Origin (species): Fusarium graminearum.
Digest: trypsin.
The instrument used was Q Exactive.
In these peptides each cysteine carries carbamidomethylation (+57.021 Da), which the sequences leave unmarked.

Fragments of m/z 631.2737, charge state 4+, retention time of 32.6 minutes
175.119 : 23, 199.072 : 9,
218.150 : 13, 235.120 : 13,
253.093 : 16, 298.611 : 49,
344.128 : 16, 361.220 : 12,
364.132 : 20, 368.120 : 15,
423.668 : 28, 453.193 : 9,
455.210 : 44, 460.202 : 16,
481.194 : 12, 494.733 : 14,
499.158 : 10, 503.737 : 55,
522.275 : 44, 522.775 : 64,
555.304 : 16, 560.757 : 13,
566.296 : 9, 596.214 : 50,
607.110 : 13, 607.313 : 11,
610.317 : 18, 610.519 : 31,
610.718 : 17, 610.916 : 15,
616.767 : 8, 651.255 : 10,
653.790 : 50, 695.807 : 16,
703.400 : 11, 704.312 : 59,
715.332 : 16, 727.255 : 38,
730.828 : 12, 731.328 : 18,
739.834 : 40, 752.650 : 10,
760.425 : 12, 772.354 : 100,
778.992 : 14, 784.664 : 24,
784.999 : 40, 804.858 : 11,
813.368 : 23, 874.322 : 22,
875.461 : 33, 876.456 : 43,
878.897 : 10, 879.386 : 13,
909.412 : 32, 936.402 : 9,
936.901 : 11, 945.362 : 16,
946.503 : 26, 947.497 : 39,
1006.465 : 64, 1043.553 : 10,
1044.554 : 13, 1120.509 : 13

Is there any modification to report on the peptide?
No reportable modification.

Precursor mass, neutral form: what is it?
That works out to 2521.066 Da: (m/z − 1.00728) × 4.

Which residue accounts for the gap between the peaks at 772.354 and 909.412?
The gap equals 137.058 and corresponds to histidine (H), which has a residue mass of 137.059.

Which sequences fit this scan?
GLPMDHDMFATGENPHGCGHSVR
Certainty: 0.99

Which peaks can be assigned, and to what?
175.119 y_1; 361.220 y_3; 555.304 y_5; 715.332 y_6; 772.354 y_7; 909.412 y_8; 455.210 y_8++; 1006.465 y_9; 503.737 y_9++; 1120.509 y_10; 560.757 y_10++; 653.790 y_12++; 704.312 y_13++; 739.834 y_14++; 813.368 y_15++; 936.402 y_17++; 784.664 y_21+++; 494.733 y_9-H2O++; 616.767 y_11-NH3++; 695.807 y_13-NH3++; 730.828 y_14-H2O++; 804.858 y_15-NH3++; 235.120 internal-PH; 253.093 internal-DH; 344.128 internal-PMD; 368.120 internal-DHD; 596.214 internal-PMDHD; 727.255 internal-PMDHDM; 731.328 y_14-H2O++ M+1; 784.999 y_21+++ M+1; 936.901 y_17++ M+1